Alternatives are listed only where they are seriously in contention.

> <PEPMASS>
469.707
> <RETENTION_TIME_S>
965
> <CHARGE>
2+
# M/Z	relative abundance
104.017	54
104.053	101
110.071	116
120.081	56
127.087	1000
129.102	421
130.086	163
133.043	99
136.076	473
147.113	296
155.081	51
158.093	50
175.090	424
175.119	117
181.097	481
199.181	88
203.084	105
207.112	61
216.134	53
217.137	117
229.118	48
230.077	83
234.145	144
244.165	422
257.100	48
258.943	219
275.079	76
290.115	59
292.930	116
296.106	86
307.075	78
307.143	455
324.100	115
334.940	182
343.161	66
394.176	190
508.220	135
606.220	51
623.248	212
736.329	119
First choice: AMIDNC[Carbamidomethyl]SK [near certain]
Mods: carbamidomethylation on C6
Molecular formula: C36H63N11O14S2
Theoretical neutral mass: 937.3997 Da
Intensity explained: 36%
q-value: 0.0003
Protein match: SD01848p (CPT2, Q8MQY1)
Residues: 566-573
Explained peaks: a2 = 175.090 | y1-H2O = 129.102 | y1 = 147.113 | y5 = 623.248 | y3 = 394.176 | y1-NH3 = 130.086 | y2 = 234.145 | y4 = 508.220 | y6 = 736.329 | b2 = 203.084 | imm. M = 104.053 | imm. C(cam) = 133.043 | internal IDN = 343.161 | y2-H2O = 216.134 | y5-NH3 = 606.220

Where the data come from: Sample source (organism): Drosophila melanogaster. Digested with trypsin. Setup: Q Exactive, HCD.